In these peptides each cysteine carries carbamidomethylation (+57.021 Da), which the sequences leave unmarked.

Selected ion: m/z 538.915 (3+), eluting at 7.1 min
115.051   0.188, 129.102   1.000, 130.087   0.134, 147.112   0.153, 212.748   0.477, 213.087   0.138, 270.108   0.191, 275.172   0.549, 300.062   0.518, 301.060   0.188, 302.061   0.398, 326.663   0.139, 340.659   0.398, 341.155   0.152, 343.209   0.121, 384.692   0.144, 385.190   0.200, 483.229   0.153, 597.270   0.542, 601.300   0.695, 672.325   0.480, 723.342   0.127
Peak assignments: [(115.051, "b2"), (129.102, "y1-H2O"), (130.087, "y1-NH3"), (147.112, "y1"), (213.087, "int(PD)"), (270.108, "int(GPD)"), (275.172, "y3"), (385.190, "b5"), (597.270, "b7"), (601.300, "y7"), (672.325, "y8")]
Hits:
1. GGGGRPDM[Oxidation]AQAGGPDGAK: 0.90
Chemical formula: C63H103N23O25S | Calculated mass: 1613.7216 Da | Matched intensity: 60% | Bond coverage: 7 of 17

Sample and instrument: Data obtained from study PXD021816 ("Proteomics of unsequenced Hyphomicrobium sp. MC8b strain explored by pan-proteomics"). The sample was sourced from Hyphomicrobium sp. MC8b. Experimental condition: strain: MC8b; material: cells; medium: mineral minimal medium; time: exponential phase; genome: PRJEB40967. Proteins were digested with trypsin. Mass spectrometer used: Q Exactive HF.